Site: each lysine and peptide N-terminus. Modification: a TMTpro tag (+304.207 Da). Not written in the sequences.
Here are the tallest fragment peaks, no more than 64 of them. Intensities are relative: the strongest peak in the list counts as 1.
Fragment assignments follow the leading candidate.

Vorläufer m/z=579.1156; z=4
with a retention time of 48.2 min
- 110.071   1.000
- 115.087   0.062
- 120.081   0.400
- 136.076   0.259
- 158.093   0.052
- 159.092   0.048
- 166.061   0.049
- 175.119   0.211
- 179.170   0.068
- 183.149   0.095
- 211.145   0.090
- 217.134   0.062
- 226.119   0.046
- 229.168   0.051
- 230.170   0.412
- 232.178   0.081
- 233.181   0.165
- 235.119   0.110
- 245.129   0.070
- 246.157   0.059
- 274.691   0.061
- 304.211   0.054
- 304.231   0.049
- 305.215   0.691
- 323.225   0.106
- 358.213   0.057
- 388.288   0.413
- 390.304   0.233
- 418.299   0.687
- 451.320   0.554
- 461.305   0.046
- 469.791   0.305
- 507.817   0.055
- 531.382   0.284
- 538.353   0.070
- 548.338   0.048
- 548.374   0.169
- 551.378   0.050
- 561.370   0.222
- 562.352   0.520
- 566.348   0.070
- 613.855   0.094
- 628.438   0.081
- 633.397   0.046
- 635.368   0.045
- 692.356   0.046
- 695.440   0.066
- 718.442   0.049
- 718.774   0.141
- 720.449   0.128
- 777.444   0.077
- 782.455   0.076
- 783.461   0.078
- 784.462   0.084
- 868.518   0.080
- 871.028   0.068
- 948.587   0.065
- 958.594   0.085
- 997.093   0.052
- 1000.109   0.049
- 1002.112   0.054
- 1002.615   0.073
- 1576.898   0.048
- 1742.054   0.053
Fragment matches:
cleaved tag: 305.215
b1: 418.299
y1: 451.320
imm(F): 120.081
y5²⁺: 469.791
a1: 390.304
y2: 548.374
int. PLLSKD: 958.594
b3: 628.438
y3: 695.440
y11²⁺: 948.587
y2²⁺: 274.691
int. SKD: 635.368
Suggested sequence: LPLLSKDSRFPK
Match confidence: 0.98
Modified residues: only the fixed ones
Calculated mass: 2312.4402 Da
Precursor mass error: -3.0 ppm
Matched intensity: 35%
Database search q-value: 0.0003
From protein: Creatine kinase U-type, mitochondrial (CKMT1A, P12532)
Protein's organism: Homo sapiens
Precursor neutral mass: 2312.433 Da
Stretches of unproven order: P2-L3, L4-D7, S8-R9

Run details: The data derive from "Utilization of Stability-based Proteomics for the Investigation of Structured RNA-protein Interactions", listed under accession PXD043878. The sample originates from Homo sapiens. Conditions of this sample: strain: LNCaP; material: nuclear lysate. Proteins were proteolysed with trypsin. Instrument: Orbitrap Exploris 480, HCD.